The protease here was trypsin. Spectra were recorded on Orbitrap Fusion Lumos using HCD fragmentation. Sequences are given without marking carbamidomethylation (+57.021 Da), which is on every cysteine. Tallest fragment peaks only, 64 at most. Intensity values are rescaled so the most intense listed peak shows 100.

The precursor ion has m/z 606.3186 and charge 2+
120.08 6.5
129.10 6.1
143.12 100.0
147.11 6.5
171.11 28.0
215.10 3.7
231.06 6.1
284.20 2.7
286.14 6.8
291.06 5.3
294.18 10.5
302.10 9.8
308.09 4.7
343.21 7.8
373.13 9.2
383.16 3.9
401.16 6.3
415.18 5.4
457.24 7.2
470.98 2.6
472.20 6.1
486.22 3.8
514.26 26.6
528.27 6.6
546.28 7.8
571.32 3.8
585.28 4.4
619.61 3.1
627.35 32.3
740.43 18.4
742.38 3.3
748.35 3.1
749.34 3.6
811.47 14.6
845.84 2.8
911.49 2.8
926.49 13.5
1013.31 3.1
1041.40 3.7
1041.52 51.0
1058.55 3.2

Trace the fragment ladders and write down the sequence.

A neutral mass of 1210.623 Da follows from the precursor at m/z 606.3186 with charge 2+.

y ladder, starting at 19.018 for water plus a proton, read from the C-terminus:
y1 147.11: +128.09 = K
y2 294.18: +147.07 = F
y3 457.24: +163.06 = Y
y5 627.35: +170.11 = perhaps A + V, or G + L/I (order unknown)
y6 740.43: +113.08 = L/I
y7 811.47: +71.04 = A
y8 926.49: +115.02 = D
y9 1041.52: +115.03 = D
Delta mass, final y ion to intact peptide (MH+): 170.11 = perhaps A + V, or G + L/I (order unknown)

Here is the b series, read from the N-terminus and starting from a proton (1.007):
b2 171.11: +170.10 = perhaps A + V, or G + L/I (order unknown)
b3 286.14: +115.03 = D
b4 401.16: +115.02 = D
b5 472.20: +71.04 = A
b6 585.28: +113.08 = L/I

Reading, N- to C-terminus: {170.10}DDAL{170.11}YFK (unresolved stretches are given as masses). L = Leu or Ile.

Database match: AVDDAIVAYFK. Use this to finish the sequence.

170.10 = AV (calculated 170.106)
170.11 = VA (calculated 170.106)
The peptide's calculated mass is 1210.623 Da.

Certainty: secure
Fragment matches: 147.11 [y1 +K], 294.18 [y2 +F], 457.24 [y3 +Y], 627.35 [y5 +VA], 740.43 [y6 +I], 811.47 [y7 +A], 926.49 [y8 +D], 1041.52 [y9 +D], 171.11 [b2 +AV], 286.14 [b3 +D], 401.16 [b4 +D], 472.20 [b5 +A], 585.28 [b6 +I], 129.10 [y1-H2O], 383.16 [b4-H2O], 143.12 [a2], 215.10 [VD internal], 231.06 [DD internal], 284.20 [AIV internal], 302.10 [DDA internal], 415.18 [DDAI internal], 120.08 [F immonium]